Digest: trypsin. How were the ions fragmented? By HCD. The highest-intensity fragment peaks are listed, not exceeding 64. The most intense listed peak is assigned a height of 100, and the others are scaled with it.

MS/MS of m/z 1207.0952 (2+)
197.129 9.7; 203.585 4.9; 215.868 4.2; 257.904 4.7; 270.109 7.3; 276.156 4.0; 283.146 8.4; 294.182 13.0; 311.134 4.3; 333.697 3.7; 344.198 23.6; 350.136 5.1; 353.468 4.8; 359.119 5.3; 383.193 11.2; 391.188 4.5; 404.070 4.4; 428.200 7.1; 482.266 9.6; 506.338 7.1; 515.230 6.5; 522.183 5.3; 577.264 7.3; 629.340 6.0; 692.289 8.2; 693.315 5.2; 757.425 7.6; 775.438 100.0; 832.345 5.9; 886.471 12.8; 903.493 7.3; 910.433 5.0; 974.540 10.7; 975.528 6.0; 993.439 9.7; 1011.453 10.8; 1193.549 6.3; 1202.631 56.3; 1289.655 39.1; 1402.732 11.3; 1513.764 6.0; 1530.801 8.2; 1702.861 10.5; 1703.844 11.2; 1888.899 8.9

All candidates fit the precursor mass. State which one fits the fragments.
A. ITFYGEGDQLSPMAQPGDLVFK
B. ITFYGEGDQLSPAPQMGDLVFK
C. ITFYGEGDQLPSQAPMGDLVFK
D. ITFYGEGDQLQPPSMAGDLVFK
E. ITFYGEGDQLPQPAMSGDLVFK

A.

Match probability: 0.99
Peaks accounted for: b2-18 at 197.129, internal PGD at 270.109, y2 at 294.182, b3-18 at 344.198, internal YGE at 350.136, internal GEGD at 359.119, internal PGDL at 383.193, internal PMAQ at 428.200, internal PGDLV at 482.266, y4 at 506.338, b6-18 at 693.315, y7-18 at 757.425, y7 at 775.438, y8-17 at 886.471, y8 at 903.493, y9 at 974.540, b9-18 at 993.439, b9 at 1011.453, b11-18 at 1193.549, y11 at 1202.631, y12 at 1289.655, y13 at 1402.732, y14-17 at 1513.764, y14 at 1530.801, y16 at 1702.861, y18 at 1888.899